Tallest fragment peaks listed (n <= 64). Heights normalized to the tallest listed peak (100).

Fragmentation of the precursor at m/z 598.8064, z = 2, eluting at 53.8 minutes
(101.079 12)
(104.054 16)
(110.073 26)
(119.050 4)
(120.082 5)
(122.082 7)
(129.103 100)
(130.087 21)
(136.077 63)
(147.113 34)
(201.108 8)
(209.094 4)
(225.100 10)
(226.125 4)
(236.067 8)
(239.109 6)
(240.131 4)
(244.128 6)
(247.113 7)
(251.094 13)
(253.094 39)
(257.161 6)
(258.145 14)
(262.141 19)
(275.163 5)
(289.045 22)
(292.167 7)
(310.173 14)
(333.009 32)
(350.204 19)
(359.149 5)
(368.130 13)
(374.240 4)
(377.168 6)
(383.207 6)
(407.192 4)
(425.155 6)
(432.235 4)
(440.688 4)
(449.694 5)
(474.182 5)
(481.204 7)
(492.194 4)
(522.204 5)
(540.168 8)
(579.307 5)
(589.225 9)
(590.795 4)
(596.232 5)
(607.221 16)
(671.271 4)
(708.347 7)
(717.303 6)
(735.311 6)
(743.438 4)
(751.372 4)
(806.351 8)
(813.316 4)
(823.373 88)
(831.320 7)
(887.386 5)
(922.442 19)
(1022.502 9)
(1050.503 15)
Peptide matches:
1. RFGAFEDVQK (almost certain)
PTMs: none
Molecular formula: C54H81N15O16
Theoretical neutral mass: 1195.5986 Da
Error: -0.3 ppm
Backbone bonds with an ion: 6 of 9
Protein match: Large ribosomal subunit protein uL4 (GSPATT00023827001, Q3SEA6)
Residues the ladder does not order: R1-A4
Labelled peaks:
(101.079 12) <?>
(104.054 16) <?>
(110.073 26) <?>
(119.050 4) <?>
(120.082 5) <imm(F)>
(122.082 7) <?>
(129.103 100) <y1-H2O>
(130.087 21) <y1-NH3>
(136.077 63) <?>
(147.113 34) <y1>
(201.108 8) <?>
(209.094 4) <?>
(225.100 10) <?>
(226.125 4) <?>
(236.067 8) <?>
(239.109 6) <?>
(240.131 4) <?>
(244.128 6) <?>
(247.113 7) <?>
(251.094 13) <?>
(253.094 39) <?>
(257.161 6) <y2-H2O>
(258.145 14) <y2-NH3>
(262.141 19) <?>
(275.163 5) <?>
(289.045 22) <?>
(292.167 7) <?>
(310.173 14) <?>
(333.009 32) <?>
(350.204 19) <?>
(359.149 5) <?>
(368.130 13) <?>
(374.240 4) <y3>
(377.168 6) <?>
(383.207 6) <?>
(407.192 4) <?>
(425.155 6) <?>
(432.235 4) <b4>
(440.688 4) <?>
(449.694 5) <?>
(474.182 5) <?>
(481.204 7) <?>
(492.194 4) <?>
(522.204 5) <?>
(540.168 8) <?>
(579.307 5) <b5>
(589.225 9) <?>
(590.795 4) <?>
(596.232 5) <?>
(607.221 16) <?>
(671.271 4) <?>
(708.347 7) <b6>
(717.303 6) <?>
(735.311 6) <?>
(743.438 4) <?>
(751.372 4) <?>
(806.351 8) <b7-NH3>
(813.316 4) <?>
(823.373 88) <b7>
(831.320 7) <?>
(887.386 5) <?>
(922.442 19) <b8>
(1022.502 9) <y9-H2O>
(1050.503 15) <b9>

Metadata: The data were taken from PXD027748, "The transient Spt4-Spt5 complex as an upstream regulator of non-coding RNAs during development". The origin of the sample is Paramecium tetraurelia. The sample: material: whole-cell extract; time: beginning of sexual cycle (meiosis); medium: WGP medium, then starved; extract: anti-FLAG immunoprecipitate. Proteins were subjected to digestion with trypsin. Note that the instrument was Q Exactive.